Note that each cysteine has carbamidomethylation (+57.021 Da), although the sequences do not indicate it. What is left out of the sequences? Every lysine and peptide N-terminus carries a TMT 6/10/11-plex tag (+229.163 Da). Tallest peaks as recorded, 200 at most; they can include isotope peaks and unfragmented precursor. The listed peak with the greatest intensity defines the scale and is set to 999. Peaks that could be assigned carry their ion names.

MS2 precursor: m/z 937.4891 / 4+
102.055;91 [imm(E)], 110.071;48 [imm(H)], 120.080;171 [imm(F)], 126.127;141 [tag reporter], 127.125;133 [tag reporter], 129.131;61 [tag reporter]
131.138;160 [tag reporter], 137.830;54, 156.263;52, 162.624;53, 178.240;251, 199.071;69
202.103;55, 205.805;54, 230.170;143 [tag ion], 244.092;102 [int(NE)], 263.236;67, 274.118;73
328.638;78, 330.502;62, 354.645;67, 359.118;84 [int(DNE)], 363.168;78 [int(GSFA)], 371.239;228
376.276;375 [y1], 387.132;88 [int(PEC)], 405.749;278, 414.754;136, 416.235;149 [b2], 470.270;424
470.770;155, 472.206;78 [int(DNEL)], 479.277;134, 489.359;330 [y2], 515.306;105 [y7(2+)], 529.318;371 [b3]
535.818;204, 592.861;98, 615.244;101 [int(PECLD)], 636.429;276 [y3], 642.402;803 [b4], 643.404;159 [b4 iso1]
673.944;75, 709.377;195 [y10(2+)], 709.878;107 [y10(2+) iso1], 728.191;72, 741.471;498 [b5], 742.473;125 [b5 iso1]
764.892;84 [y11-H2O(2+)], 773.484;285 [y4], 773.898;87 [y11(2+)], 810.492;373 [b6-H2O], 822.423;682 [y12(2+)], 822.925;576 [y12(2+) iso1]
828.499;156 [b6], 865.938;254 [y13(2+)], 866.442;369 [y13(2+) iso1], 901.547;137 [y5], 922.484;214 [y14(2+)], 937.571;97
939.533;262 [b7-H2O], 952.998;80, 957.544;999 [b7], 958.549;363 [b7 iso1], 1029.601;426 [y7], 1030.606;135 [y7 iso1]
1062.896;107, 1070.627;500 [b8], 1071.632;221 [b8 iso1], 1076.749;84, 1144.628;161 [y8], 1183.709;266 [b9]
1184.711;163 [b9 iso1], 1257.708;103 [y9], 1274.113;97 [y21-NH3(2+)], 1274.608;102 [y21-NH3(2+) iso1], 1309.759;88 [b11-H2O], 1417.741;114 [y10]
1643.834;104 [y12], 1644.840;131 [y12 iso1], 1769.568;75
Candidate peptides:
  ADIIVSELLGSFADNELSPECLDGAQHFLK | 0.99
Modified residues: only the fixed ones; Formula: C161[13C]8H266N38[15N]2O53S; Precursor error: -0.2 ppm; Share of listed intensity explained: 80%; Bond coverage: 21 of 29; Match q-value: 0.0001; From protein: Protein arginine N-methyltransferase 5 (PRMT5, A0ABI7XKM1); Location: 429-458; Neutral mass: 3745.927 Da; Order not shown by the fragments: A1-D2, G10-E16, G24-A25

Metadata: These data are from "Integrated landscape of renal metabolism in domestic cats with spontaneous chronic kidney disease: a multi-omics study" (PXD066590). Sample: Felis catus. Experimental condition: material: kidney medulla. Proteins were subjected to digestion with trypsin. Data were collected on Orbitrap Fusion Lumos.